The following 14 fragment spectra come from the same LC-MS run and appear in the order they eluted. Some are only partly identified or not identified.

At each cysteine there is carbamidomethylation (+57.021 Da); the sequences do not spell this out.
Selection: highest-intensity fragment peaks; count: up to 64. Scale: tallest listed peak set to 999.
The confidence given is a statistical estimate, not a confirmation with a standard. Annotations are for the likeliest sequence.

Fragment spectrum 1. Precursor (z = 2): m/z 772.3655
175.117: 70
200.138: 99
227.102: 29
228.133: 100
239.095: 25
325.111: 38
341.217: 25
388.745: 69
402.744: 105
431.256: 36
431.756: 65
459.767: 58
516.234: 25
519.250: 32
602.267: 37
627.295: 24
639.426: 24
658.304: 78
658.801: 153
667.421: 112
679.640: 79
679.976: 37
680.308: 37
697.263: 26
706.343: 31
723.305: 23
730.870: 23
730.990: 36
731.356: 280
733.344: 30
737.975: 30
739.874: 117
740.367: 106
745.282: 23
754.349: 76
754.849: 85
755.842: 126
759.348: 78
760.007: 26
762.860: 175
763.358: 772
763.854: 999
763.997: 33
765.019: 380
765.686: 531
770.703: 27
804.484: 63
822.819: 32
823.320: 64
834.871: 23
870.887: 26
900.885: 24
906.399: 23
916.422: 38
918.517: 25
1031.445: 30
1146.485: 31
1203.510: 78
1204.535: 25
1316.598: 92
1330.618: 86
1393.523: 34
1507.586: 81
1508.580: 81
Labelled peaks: y1 +R 175.117, y4 +SQE 519.250, y7 +HLM[Oxidation] 916.422, y8 +D 1031.445, y8²⁺ 516.234, y9 +N[Deamidated] 1146.485, y10 +G 1203.510, y10²⁺ 602.267, y11 +L 1316.598, y11²⁺ 658.801, b2 +QV 228.133, b3 +L 341.217, a2 200.138, precursor-CH4SO²⁺ 740.367, precursor-H2O²⁺ 763.358, precursor-NH3²⁺ 763.854
Assignment: QVLGN[Deamidated]DHLM[Oxidation]SQER (speculative)

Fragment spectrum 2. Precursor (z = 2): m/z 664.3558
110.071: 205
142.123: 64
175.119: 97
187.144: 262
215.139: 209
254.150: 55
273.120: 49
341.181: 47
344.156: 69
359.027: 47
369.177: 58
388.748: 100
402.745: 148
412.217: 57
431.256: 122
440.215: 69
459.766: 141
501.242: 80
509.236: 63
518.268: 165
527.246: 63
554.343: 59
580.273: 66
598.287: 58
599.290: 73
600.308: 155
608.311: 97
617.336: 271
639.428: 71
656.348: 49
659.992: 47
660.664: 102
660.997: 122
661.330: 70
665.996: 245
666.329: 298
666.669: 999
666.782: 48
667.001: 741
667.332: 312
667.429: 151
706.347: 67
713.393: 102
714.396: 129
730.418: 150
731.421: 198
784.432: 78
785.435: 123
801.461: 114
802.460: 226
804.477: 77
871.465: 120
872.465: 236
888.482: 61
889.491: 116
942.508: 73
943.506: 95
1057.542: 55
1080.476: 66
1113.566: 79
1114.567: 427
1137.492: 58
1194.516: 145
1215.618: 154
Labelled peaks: y1 +R 175.119, y5 518.268, y6 +V 617.336, y7 +I 730.418, y8 +A 801.461, y9 +S 888.482, y12 +GN[Ammonia-loss]A 1113.566, b2 +IT 215.139, b4 +GN[Ammonia-loss] 369.177, b5 +A 440.215, b6 +S 527.246, b7 +A 598.287, y5-NH3 501.242, y6-NH3 600.308, y7-NH3 713.393, y8-NH3 784.432, y9-NH3 871.465, y10-NH3 942.508, y13-NH3²⁺ 599.290, b3-H2O 254.150, b6-H2O 509.236, b7-H2O 580.273, a2 187.144, a4 341.181, a5 412.217, SNA internal 273.120, SNAA internal 344.156
Assignment: ITGN[Ammonia-loss]ASAIVSNAAR (speculative)

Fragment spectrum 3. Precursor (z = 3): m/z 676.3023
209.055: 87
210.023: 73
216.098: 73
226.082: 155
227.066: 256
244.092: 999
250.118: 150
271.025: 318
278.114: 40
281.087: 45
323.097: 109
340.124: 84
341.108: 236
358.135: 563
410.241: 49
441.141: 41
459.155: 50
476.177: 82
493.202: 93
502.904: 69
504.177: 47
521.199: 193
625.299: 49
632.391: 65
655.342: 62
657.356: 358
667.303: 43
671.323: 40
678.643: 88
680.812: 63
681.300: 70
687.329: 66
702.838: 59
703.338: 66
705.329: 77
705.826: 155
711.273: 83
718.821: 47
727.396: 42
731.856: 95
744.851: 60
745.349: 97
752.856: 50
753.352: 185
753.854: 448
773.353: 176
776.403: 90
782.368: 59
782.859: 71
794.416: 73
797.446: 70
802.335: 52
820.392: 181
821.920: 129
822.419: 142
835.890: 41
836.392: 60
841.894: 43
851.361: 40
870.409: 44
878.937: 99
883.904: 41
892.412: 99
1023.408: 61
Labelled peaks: no ion series assigned
Assignment: no peptide assigned

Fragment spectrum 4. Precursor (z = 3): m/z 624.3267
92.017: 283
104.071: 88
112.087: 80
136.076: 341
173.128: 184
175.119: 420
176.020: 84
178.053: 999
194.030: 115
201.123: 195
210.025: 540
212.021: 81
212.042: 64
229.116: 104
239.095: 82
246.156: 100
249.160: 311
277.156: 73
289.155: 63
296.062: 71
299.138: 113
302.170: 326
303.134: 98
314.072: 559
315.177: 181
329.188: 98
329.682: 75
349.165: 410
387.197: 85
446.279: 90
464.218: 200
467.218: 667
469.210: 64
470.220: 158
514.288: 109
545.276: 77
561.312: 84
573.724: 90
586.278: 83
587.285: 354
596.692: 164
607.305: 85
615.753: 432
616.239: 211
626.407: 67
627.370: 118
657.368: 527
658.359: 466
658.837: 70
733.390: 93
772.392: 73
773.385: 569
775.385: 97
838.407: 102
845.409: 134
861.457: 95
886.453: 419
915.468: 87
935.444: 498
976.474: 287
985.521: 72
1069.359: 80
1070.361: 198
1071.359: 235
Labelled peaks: y1 +R 175.119, y4 +GIT 446.279, y6 +PN 657.368, y6²⁺ 329.188, y7 +D 772.392, y11²⁺ 607.305, b5 545.276, b6 +L 658.359, b6²⁺ 329.682, b7 +D 773.385, b7²⁺ 387.197, y16-H2O²⁺ 861.457, R-NH3 immonium 112.087
Assignment: MKE[Methyl]AALDIVNDPNGITR (tentative) or MK[Methyl]EAALDIVNDPNGITR (tentative)
The site of the modification is ambiguous.
Species: Synechocystis sp.

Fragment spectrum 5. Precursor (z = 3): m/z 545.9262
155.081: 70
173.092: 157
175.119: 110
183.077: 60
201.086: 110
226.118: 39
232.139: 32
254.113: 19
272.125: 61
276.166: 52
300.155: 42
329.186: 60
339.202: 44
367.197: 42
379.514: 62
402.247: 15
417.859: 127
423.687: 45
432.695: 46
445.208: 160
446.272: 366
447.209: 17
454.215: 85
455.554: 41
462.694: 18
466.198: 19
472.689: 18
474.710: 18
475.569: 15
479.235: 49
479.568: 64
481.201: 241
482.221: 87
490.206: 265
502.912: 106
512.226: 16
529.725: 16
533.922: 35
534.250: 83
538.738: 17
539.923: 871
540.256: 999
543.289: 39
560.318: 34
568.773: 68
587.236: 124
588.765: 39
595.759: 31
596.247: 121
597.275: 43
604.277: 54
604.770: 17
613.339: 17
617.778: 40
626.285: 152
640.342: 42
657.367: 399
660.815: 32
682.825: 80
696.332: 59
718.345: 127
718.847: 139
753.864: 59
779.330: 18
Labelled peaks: y1 +R 175.119, y2 +T 276.166, y4 +GI 446.272, y5 +N 560.318, y6 +P 657.367, y6²⁺ 329.186, y8²⁺ +ND[Cation:Ca] 462.694, y9²⁺ +V 512.226, y10²⁺ +I 568.773, y11²⁺ +D 626.285, y12²⁺ +L 682.825, y12³⁺ 455.554, y13²⁺ +A 718.345, y13³⁺ 479.235, y14²⁺ +A 753.864, y14³⁺ 502.912, b2 +EA 201.086, b3 +A 272.125, y5-NH3 543.289, y6-NH3 640.342, y11-NH3²⁺ 617.778, b2-H2O 183.077, b3-H2O 254.113, b4-H2O 367.197, b5-H2O 482.221, a2 173.092, precursor-H2O³⁺ 539.923, precursor-NH3³⁺ 540.256, ALD internal 300.155, y13³⁺ 13C 479.568, y13²⁺ 13C 718.847
Assignment: EAALDIVNDPNGITR plus a calcium ion in place of two protons (+37.947 Da), site not determined (good)
Species: Synechocystis sp.

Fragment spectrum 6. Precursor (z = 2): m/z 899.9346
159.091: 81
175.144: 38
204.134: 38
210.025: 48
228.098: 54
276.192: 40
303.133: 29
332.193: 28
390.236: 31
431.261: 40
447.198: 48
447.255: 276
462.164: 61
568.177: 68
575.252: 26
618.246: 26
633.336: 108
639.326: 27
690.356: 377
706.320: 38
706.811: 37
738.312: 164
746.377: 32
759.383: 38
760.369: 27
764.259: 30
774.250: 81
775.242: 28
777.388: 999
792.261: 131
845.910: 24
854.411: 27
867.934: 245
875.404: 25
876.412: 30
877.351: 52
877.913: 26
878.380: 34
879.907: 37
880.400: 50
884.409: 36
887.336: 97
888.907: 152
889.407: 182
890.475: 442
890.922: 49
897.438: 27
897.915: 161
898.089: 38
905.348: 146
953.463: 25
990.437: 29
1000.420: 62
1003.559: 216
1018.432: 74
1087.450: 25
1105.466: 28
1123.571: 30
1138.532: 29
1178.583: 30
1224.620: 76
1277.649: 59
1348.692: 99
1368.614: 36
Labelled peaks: y2 +GK 204.134, y3 +Q 332.193, y4 +V 431.261, y9 953.463, y11 +AV 1123.571, y12 +T 1224.620, b4 462.164, b5 +I 575.252, b13 1368.614, precursor-CH4SO²⁺ 867.934, precursor-H2O²⁺ 890.922
Assignment: M[Oxidation]QDAITAVINSADVQGK + a sodium ion in place of a proton (+21.982 Da) (site open) (tentative)

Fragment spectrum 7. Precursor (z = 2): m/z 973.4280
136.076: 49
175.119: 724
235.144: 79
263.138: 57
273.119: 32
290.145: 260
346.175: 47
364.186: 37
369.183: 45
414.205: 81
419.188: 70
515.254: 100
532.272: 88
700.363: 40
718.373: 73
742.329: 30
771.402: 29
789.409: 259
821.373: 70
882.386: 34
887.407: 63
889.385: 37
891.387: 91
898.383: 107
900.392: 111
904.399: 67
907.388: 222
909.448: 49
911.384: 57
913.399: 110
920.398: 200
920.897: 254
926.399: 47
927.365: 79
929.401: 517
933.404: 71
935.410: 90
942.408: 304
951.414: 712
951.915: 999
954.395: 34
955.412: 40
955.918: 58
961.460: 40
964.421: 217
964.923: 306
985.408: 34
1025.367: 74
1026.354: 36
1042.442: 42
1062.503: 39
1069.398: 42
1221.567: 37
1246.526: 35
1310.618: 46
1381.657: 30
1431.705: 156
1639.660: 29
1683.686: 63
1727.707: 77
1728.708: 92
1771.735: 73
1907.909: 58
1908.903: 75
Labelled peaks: no ion series assigned
Assignment: no reliable match

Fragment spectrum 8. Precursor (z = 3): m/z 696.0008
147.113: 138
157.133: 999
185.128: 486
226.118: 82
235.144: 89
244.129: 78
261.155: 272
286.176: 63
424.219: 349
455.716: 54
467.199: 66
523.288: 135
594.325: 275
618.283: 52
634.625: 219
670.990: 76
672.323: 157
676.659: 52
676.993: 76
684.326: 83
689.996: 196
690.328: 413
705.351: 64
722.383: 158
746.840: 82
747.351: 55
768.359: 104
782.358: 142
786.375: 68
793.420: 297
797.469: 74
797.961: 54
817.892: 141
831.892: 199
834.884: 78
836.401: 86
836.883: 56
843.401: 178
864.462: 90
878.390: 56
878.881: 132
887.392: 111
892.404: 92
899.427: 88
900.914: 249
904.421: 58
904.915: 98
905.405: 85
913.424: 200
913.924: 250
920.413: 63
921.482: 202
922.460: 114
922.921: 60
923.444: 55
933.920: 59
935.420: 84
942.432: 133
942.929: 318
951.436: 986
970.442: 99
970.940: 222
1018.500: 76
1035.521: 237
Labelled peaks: no ion series assigned
Assignment: no peptide assigned

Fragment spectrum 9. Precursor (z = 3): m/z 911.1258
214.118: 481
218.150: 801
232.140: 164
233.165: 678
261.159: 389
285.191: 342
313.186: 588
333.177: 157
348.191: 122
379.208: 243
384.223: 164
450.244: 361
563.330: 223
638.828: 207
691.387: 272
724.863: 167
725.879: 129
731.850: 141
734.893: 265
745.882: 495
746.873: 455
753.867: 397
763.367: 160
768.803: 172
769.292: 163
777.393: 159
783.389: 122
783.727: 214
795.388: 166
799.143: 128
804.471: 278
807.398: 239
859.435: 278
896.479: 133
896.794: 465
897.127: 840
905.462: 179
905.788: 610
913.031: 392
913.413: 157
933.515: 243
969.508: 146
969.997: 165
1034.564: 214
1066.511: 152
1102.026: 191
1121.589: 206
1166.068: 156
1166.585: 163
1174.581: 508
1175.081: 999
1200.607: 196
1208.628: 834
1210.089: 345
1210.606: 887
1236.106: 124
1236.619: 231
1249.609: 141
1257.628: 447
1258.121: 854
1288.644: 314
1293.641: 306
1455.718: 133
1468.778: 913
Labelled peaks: y2 +AK 218.150, y3 +D 333.177, y7 795.388, y11²⁺ 638.828, y20²⁺ 1174.581, y21²⁺ +A 1210.089, b2 +[Carbamyl]-LG 214.118, b3 +V 313.186, b4 +A 384.223, b13 1455.718, y20-NH3²⁺ 1166.068, a3 285.191, FSL internal 348.191, y20²⁺ 13C 1175.081
Assignment: [Carbamyl]-LGVAPYNESRPVELRPDFSLDDAK (tentative)

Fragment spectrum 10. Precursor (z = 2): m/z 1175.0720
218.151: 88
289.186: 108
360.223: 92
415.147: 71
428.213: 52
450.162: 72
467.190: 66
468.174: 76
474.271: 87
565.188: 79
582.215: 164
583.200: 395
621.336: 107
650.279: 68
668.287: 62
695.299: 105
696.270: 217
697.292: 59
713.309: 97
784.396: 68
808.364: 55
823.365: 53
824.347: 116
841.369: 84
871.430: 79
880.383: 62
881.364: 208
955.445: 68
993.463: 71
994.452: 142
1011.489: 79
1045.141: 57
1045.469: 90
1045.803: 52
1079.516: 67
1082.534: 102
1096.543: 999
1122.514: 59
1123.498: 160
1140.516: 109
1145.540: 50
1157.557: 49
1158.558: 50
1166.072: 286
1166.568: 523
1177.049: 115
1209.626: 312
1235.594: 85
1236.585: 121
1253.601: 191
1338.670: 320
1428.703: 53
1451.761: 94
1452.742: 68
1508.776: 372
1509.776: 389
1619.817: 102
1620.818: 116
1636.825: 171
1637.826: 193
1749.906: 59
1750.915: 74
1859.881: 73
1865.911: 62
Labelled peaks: y2 +AK 218.151, y3 +A 289.186, y4 +A 360.223, y5 +N 474.271, y6 +F 621.336, y7 +Y 784.396, y8 +S 871.430, y10 +PQ 1096.543, y11 +L 1209.626, y12 +E 1338.670, y13 +L 1451.761, y14 +G 1508.776, y15 +Q 1636.825, y16 +I 1749.906, y20²⁺ 1082.534, b7 713.309, b8 +Q 841.369, b11 +GLE 1140.516, b12 +L 1253.601, y10-NH3 1079.516, y15-NH3 1619.817, b5-H2O 467.190, b5-NH3 468.174, b6-H2O 582.215, b6-NH3 583.200, b7-H2O 695.299, b8-H2O 823.365, b8-NH3 824.347, b9-H2O 880.383, b9-NH3 881.364, b10-H2O 993.463, b10-NH3 994.452, b11-H2O 1122.514, b11-NH3 1123.498, b12-H2O 1235.594, b12-NH3 1236.585, precursor-H2O²⁺ 1166.072, precursor-NH3²⁺ 1166.568, PSN[Deamidated]D internal 415.147, QGLE internal 428.213, y14 13C 1509.776, y15-NH3 13C 1620.818, y15 13C 1637.826, y16 13C 1750.915
Assignment: QGPSN[Deamidated]DIQGLELPQSYFNAAAK (good)
Mass error: +0.4 ppm; Species: Synechocystis sp.

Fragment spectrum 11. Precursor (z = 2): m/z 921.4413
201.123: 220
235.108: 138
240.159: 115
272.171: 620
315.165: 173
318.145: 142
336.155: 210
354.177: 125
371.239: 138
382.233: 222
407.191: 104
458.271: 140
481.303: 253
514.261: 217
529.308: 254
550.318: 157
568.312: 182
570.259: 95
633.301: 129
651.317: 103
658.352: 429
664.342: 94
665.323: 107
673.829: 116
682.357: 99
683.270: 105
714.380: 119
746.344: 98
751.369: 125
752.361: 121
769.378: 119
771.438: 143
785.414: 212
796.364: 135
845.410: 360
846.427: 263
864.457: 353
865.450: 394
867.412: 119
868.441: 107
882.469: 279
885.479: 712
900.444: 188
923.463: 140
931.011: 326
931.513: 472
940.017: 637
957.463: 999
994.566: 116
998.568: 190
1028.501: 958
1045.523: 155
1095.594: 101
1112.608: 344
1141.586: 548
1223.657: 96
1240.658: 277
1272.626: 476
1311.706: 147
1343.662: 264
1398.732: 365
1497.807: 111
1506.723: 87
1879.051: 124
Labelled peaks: y4 514.261, y6 +SI 714.380, y7 +A 785.414, y8 +D 900.444, y9 +G 957.463, y10 +A 1028.501, y11 +L 1141.586, y12 +M 1272.626, y13 +A 1343.662, y14 +Y 1506.723, b2 +YA 235.108, b3 +T 336.155, b5 +YA 570.259, b3-H2O 318.145, b7-H2O 796.364, b8-H2O 867.412, ATYA internal 407.191
Assignment: YATYAMLAGDASILD[Dehydrated]ER (fair) or YATYAMLAGDASILDE[Dehydrated]R (speculative)
The site of the modification is ambiguous.
Species: Synechocystis sp.

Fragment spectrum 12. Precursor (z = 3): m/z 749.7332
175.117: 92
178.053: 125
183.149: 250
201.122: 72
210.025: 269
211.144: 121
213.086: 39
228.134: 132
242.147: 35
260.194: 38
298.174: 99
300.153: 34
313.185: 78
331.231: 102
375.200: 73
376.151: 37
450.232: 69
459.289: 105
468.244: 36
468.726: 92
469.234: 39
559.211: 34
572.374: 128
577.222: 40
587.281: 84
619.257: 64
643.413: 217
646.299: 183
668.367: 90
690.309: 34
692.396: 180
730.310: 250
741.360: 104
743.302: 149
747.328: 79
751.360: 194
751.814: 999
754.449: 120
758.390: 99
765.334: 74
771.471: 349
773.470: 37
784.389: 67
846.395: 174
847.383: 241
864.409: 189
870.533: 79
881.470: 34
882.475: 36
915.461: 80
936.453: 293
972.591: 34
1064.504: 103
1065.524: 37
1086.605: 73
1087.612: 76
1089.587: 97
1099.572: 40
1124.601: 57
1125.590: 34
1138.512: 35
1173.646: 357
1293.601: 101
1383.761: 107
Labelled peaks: y2 +IK 260.194, y3 +A 331.231, y4 +Q 459.289, y5 +I 572.374, y6 +A 643.413, y7 +Q 771.471, y8 +V 870.533, y10 +S[Formyl]T 1086.605, y11 +S 1173.646, y13 +PI 1383.761, y13²⁺ 692.396, b7 765.334, b8 +V 864.409, y7-NH3 754.449, b2-H2O 213.086, b3-H2O 376.151, b5-H2O 577.222, b6-H2O 690.309, b7-H2O 747.328, b8-H2O 846.395, b8-NH3 847.383, PIS internal 298.174, QAI internal 313.185, y10 13C 1087.612
Assignment: ETYNSLGVPISS[Formyl]TVQAIQAIK (fair) or ETYNSLGVPISST[Formyl]VQAIQAIK (speculative)
The site of the modification is ambiguous.
Species: Synechocystis sp.

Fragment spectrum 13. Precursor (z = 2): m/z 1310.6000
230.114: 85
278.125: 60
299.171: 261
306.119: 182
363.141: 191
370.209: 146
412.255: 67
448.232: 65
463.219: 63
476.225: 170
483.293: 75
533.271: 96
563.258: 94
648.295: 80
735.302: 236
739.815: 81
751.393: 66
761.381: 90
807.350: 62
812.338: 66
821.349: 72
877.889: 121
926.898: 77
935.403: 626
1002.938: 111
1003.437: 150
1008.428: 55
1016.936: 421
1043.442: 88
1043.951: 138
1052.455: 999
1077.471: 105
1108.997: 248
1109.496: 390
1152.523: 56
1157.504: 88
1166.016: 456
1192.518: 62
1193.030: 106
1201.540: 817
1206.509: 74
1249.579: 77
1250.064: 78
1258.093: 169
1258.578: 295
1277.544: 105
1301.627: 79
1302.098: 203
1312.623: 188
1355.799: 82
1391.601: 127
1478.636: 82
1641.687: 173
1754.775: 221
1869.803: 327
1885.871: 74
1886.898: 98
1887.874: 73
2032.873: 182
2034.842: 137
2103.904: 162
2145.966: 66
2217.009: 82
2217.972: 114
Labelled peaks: y7 751.393, b3 +AN[Ammonia-loss]H 306.119, b4 +G 363.141, b5 +L 476.225, b6 +S 563.258, b8 +GD 735.302, b11 +ARD 1077.471, b12 +E 1206.509, b13 +A 1277.544, b14 +N 1391.601, b15 +S 1478.636, b15²⁺ 739.815, b16 +Y 1641.687, b16²⁺ 821.349, b17 +L 1754.775, b17²⁺ 877.889, b18 +D 1869.803, b18²⁺ 935.403, b19 +Y 2032.873, b19²⁺ 1016.936, b20 +A 2103.904, b20²⁺ 1052.455, b21²⁺ +I 1108.997, b22²⁺ +N 1166.016, b23²⁺ +A 1201.540, b16-H2O²⁺ 812.338, b18-NH3²⁺ 926.898, b19-NH3²⁺ 1008.428, b20-H2O²⁺ 1043.442, b20-NH3²⁺ 1043.951, b22-NH3²⁺ 1157.504, b23-NH3²⁺ 1193.030, a3 278.125, a5 448.232, precursor-NH3²⁺ 1302.098, AIN internal 299.171, AINA internal 370.209, INAL internal 412.255, LDYA internal 463.219, b21²⁺ 13C 1109.496
Assignment: AN[Ammonia-loss]HGLSGDARDEANSYLDYAINALS (fair)

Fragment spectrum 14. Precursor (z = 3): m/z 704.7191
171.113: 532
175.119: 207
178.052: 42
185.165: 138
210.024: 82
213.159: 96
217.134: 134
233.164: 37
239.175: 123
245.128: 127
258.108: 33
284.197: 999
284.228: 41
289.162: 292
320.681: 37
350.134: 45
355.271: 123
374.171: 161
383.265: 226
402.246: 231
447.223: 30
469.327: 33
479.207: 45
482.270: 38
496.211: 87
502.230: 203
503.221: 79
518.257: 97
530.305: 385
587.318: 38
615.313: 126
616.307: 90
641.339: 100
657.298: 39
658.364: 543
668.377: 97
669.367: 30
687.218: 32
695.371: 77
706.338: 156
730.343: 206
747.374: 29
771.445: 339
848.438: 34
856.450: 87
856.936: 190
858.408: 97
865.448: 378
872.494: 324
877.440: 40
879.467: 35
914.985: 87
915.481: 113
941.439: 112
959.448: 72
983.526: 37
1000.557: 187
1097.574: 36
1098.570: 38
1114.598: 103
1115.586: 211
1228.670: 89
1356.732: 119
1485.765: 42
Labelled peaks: y1 +R 175.119, y2 +N 289.162, y3 +I 402.246, y4 +Q 530.305, y5 +Q 658.364, y6 +L 771.445, y7 +T 872.494, y8 +Q 1000.557, y9 +N[Deamidated] 1115.586, y10 +L 1228.670, y11 +Q 1356.732, y12 +E 1485.765, y14²⁺ +PF 865.448, y15²⁺ +V 914.985, b2 +AV 171.113, b3 +I 284.197, b4 +V 383.265, y5-NH3 641.339, y8-NH3 983.526, y9-H2O 1097.574, y14-H2O²⁺ 856.450, y14-NH3²⁺ 856.936, a4 355.271, VI-CO internal 185.165, VI internal 213.159, PF-CO internal 217.134, PF internal 245.128, EQ internal 258.108, PFE internal 374.171, PFEQ internal 502.230, PFEQL internal 615.313, PFEQLN[Deamidated] internal 730.343, y15²⁺ 13C 915.481, y9-H2O 13C 1098.570
Assignment: AVIVPFEQLN[Deamidated]QTLQQINR (good)
Mass error: -1.0 ppm; Species: Synechocystis sp.

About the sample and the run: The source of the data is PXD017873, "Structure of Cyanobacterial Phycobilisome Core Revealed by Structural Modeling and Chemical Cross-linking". Taxon: Synechocystis sp. PCC 6803 substr. GT-S. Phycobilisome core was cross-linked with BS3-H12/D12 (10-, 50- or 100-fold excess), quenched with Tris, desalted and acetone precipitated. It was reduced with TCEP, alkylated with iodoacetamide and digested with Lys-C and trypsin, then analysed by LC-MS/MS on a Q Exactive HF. The sample: treatment: BS3 chemical cross-linking. Protease: trypsin. Instrument = Q Exactive HF.